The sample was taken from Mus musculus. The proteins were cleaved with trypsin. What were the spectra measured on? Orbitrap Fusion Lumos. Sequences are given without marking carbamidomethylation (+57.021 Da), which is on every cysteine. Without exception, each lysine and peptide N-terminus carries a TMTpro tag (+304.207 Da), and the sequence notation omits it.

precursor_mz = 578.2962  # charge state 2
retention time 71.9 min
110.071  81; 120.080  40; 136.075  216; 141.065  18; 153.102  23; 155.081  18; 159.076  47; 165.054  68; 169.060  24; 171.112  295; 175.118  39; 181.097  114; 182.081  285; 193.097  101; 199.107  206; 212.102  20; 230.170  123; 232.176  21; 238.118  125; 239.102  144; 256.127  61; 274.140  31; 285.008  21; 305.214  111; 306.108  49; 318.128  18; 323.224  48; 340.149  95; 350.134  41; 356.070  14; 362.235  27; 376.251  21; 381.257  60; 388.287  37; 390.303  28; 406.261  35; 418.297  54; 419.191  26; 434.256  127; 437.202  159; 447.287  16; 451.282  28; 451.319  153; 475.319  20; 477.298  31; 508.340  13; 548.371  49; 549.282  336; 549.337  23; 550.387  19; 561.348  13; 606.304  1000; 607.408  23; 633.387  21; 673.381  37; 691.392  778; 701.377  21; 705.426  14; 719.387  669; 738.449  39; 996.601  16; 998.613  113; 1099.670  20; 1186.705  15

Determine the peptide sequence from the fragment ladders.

Precursor neutral mass is 1154.578 Da (m/z 578.2962, charge state 2+).

y ladder, read from the C-terminal end, beginning with water plus a proton (19.018):
y1 182.081: +163.063 = Y
y2 239.102: +57.021 = G
y3 340.149: +101.047 = T
y4 437.202: +97.053 = P
From: last y ion; to: whole peptide (MH+); difference: 718.38 = a gap, left open

b fragments, read from the N-terminus, starting with one proton (1.007):
b1 434.256: +433.249 = E with the terminal +304.21
b2 549.282: +115.026 = D
b3 606.304: +57.022 = G
b4 719.387: +113.083 = L/I

Answer: the peptide is EDGLPTGY, with calculated mass 1154.578 Da. Telling L from I takes more than these masses.

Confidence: 0.99
Assignments: 136.075 (immonium Y), 141.065 (int TG-H2O), 159.076 (int TG), 171.112 (int GL), 181.097 (int PT-H2O), 182.081 (y1), 199.107 (int PT), 238.118 (int PTG-H2O), 239.102 (y2), 256.127 (int PTG), 305.214 (whole tag), 340.149 (y3), 406.261 (a1), 419.191 (y4-H2O), 434.256 (b1), 437.202 (y4), 549.282 (b2), 606.304 (b3), 691.392 (a4), 701.377 (b4-H2O), 719.387 (b4)